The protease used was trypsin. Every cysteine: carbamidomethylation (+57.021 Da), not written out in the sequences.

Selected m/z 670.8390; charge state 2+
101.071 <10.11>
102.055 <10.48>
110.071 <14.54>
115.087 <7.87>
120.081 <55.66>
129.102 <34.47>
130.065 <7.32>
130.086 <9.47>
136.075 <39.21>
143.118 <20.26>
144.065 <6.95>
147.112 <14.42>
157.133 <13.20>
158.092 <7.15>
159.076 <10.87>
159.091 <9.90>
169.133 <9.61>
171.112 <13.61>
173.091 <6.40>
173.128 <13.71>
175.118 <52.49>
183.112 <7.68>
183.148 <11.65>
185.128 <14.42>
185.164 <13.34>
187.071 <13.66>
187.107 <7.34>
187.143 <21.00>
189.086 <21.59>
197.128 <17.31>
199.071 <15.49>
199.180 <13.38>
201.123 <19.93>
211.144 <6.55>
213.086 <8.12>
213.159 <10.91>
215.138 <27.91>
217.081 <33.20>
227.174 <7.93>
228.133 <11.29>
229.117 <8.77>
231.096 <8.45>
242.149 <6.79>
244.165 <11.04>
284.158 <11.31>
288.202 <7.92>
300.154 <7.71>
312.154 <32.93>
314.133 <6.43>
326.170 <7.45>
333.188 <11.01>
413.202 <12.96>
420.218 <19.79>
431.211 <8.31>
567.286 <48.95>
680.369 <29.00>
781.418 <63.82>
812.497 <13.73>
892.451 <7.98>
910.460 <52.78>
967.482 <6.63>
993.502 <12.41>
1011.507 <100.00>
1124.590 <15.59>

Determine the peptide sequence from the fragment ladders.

The precursor at m/z 670.8390, charge 2+, has a neutral mass of 1339.663 Da.

Stepping through the y ions from the C-terminus, beginning from water plus a proton (19.018):
y1 175.118: +156.100 = R
y3 333.188: +158.070 = a mass that would fit A + S, or G + T
y4 420.218: +87.030 = S
y5 567.286: +147.068 = F
y6 680.369: +113.083 = L/I
y7 781.418: +101.049 = T
y8 910.460: +129.042 = E
y9 1011.507: +101.047 = T
y10 1124.590: +113.083 = L/I
Intact peptide (MH+) less the final y ion: 216.08 = a mass that would fit D + T, or E + S

b series, N-terminal end first, starting from the mass of a proton (1.007):
b2 217.081: +216.074 = a mass that would fit D + T, or E + S
b4 431.211: +214.130 = a mass that would fit L/I + T

Partial sequence: [gap 216.074]LTETLFS[gap 158.070]R. L stands for leucine or isoleucine, which have the same mass.

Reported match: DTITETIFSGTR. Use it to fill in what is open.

216.074 = DT (calculated 216.075)
158.070 = GT (calculated 158.069)
Calculated mass 1339.662 Da; observed 1339.663 Da.

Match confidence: secure, 99%
Fragment assignments: E immonium 102.055, F immonium 120.081, y1-NH3 158.092, internal GT 159.076, y1 175.118, internal TI-CO 187.143, a2 189.086, internal TI-H2O 197.128, b2-H2O 199.071, internal TE-H2O 213.086, internal TI 215.138, b2 217.081, internal TE 231.096, b3-H2O 312.154, y3 333.188, b4-H2O 413.202, y4 420.218, b4 431.211, y5 567.286, y6 680.369, y7 781.418, y8-H2O 892.451, y8 910.460, y9-H2O 993.502, y9 1011.507, y10 1124.590